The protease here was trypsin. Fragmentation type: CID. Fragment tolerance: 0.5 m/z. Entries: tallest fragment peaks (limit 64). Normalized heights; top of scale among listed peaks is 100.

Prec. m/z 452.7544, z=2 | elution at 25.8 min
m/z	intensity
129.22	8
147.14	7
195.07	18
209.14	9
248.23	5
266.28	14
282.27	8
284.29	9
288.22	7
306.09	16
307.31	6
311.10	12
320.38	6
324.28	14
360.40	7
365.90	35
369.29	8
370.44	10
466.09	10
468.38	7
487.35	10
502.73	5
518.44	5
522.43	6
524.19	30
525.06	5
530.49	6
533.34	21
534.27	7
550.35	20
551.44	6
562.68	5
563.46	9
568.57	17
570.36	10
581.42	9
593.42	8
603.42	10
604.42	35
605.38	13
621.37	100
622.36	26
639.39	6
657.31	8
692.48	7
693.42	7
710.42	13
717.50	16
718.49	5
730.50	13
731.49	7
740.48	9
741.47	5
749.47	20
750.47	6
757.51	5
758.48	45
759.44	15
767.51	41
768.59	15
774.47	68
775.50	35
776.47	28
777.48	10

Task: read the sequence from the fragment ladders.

The precursor at m/z 452.7544, charge 2+, has a neutral mass of 903.494 Da.

y series, C-terminal end first, starting from the mass of water plus a proton (19.018):
y1 147.14: +128.12 = K/Q
y2 284.29: +137.15 = H
y4 468.38: +184.09 = a gap that fits A + L/I, or P + S (order open)
y5 581.42: +113.04 = L/I
y6 710.42: +129.00 = E
y7 767.51: +57.09 = G
Subtract the last y ion from the whole peptide (MH+): 136.99 = H

The b series goes from the N-terminus, and its starting value is a proton (1.007):
b2 195.07: +194.06 = a gap that fits G + H, or P + P (order open)
b3 324.28: +129.21 = E
b5 550.35: +226.07 = a gap that fits E + P, or L/I + L/I (order open)
b6 621.37: +71.02 = A
b7 758.48: +137.11 = H
Remainder from the last b ion to MH+ minus water: 128.01 = K/Q

Joining the ladders at b 550.35 and y 468.38: 113.22 = L/I

Peptide match HGELLAHK; calc. mass 903.493 Da. The mass differences alone cannot distinguish L from I or K from Q.

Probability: 99%
What each peak is: y1-18 at 129.22 | y1 at 147.14 | b2 at 195.07 | y2-18 at 266.28 | y2 at 284.29 | b3-18 at 306.09 | b3 at 324.28 | y4 at 468.38 | b5 at 550.35 | b5 isotope at 551.44 | y5-18 at 563.46 | y5 at 581.42 | a6 at 593.42 | b6-18 at 603.42 | b6 at 621.37 | b6 isotope at 622.36 | y6-18 at 692.48 | y6-17 at 693.42 | y6 at 710.42 | b7-18 at 740.48 | b7-18 isotope at 741.47 | y7-18 at 749.47 | b7 at 758.48 | b7 isotope at 759.44 | y7 at 767.51 | y7 isotope at 768.59